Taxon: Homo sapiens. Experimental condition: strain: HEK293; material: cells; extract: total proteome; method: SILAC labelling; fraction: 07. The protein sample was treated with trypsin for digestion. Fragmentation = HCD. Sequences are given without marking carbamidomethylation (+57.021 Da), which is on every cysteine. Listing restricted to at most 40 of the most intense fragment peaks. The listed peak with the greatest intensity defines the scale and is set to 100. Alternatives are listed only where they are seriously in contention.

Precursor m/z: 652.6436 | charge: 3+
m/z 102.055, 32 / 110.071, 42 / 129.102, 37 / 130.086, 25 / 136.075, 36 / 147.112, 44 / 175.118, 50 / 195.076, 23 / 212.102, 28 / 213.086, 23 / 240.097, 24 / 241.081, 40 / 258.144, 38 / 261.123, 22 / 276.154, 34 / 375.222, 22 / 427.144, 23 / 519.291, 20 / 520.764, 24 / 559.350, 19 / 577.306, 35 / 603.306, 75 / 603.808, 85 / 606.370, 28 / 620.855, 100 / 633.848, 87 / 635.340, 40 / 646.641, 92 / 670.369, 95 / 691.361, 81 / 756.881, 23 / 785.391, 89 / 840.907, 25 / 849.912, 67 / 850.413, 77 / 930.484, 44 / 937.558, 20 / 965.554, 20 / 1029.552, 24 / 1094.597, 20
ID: QEEGMDLINRETVHER (confidence 99%)
Modified residues: none
Calculated monoisotopic mass: 1954.9167 Da
Precursor error: -3.9 ppm
Bond coverage: 8 of 15
Protein match: PPP2R1A-PPP2R2A-interacting phosphatase regulator 1 (PABIR1, Q96E09)
Location: 90-105
Protein's organism: Homo sapiens
Precursor neutral mass: 1954.909 Da
Marked peaks: 102.055 [immonium E], 110.071 [immonium H], 175.118 [y1], 240.097 [b2-H2O], 241.081 [b2-NH3], 427.144 [b4-NH3], 520.764 [y8 2+], 577.306 [y9 2+], 633.848 [y10 2+], 646.641 [prec-H2O 3+], 691.361 [y11 2+], 756.881 [y12 2+], 785.391 [y13 2+], 840.907 [y14-H2O 2+], 849.912 [y14 2+], 850.413 [y14 2+ iso1]